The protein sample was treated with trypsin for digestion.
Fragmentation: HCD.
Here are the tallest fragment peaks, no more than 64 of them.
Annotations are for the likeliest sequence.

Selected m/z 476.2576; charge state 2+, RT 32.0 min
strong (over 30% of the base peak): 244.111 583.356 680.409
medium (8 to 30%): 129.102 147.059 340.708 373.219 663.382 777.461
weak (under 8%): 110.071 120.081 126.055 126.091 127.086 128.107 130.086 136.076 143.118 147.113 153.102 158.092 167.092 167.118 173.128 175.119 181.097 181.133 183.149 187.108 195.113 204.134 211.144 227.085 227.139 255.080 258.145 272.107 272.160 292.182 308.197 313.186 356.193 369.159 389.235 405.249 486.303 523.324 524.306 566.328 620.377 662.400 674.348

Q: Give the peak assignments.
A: 175.12 y1 +R, 373.22 y3 +PT, 486.30 y4 +L, 583.36 y5 +P, 292.18 y5 2+, 680.41 y6 +P, 340.71 y6 2+, 777.46 y7 +P, 389.24 y7 2+, 272.11 b2 +(+43.01)-MP, 369.16 b3 +P, 158.09 y1-NH3, 356.19 y3-NH3, 566.33 y5-NH3, 662.40 y6-H2O, 663.38 y6-NH3, 147.06 a1, 244.11 a2, 167.12 internal-PP-CO, 183.15 internal-PL-CO, 195.11 internal-PP, 211.14 internal-PL, 308.20 internal-PPL, 405.25 internal-PPPL

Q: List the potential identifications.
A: (+43.01)-MPPPLPTR (high)

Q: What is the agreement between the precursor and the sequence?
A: m/z (calc) = 476.2577; error = -0.1 ppm.

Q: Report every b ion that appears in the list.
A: b2 and b3.

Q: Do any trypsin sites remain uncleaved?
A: The peptide contains none.